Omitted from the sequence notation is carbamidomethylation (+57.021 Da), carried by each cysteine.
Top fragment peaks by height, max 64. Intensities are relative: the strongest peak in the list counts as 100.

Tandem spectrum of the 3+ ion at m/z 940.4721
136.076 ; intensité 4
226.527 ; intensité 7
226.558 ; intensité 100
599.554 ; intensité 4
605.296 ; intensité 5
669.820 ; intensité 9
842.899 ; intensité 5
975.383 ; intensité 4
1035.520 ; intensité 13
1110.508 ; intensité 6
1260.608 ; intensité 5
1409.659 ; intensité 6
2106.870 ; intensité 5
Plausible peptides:
#1 AFNESHPDIVVEAVYIGNYNALQQK (confidence 0.60)
Neutral mass: 2818.394 Da
Annotated peaks: 136.076: immonium Y | 605.296: b11 2+ | 669.820: b12 2+ | 1035.520: y9 | 1110.508: b10 | 1409.659: b13

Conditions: Species sampled: Fervidobacterium gondwanense DSM 13020. Experimental condition: strain: DSM 13020; genome: CP126501. Digestion protease: trypsin. Acquisition instrument: Orbitrap Exploris 480.